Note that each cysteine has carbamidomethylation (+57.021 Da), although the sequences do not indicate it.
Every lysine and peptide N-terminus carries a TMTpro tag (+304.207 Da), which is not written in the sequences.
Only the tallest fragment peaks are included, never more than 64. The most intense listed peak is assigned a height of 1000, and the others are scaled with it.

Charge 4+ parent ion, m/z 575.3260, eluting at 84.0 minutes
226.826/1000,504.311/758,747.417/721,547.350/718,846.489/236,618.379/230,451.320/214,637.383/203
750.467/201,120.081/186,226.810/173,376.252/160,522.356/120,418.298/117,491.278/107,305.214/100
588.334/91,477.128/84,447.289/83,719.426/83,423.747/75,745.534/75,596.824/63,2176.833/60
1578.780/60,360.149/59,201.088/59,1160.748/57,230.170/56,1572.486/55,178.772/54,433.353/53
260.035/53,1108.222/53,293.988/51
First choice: IEAEVFSSANPVLDAK
Assignment confidence: 0.99
Alternative assignments: n/a
Modified residues: only the fixed ones; Calculated mass: 2297.2764 Da; Mass error: -0.7 ppm; Intensity explained: 39%; Cleavages seen: 8 of 15; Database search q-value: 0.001; Protein match: Riboflavin biosynthesis protein RibD (ribD, Q6MHJ9); Organism: Bdellovibrio bacteriovorus; Neutral mass: 2297.275 Da; Order taken from the database: E2-A3, F6-V12
Ions assigned: y1 451.320, y2 522.356, y3 637.383, y4 750.467, b1 418.298, b3 618.379, b4 747.417, b5 846.489, a4 719.426, internal EA 201.088, internal SSAN 360.149, immonium F 120.081, whole tag 305.214

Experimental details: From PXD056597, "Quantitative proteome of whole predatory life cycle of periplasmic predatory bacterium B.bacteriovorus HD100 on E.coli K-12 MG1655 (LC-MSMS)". The sample was sourced from Bdellovibrio bacteriovorus HD100. Sample conditions: strain: HD100 and K-12 MG1655; material: cell pellet; genotype: wild type; medium: Ca/HEPES buffer. Enzyme: trypsin. Which instrument? Orbitrap Fusion Lumos.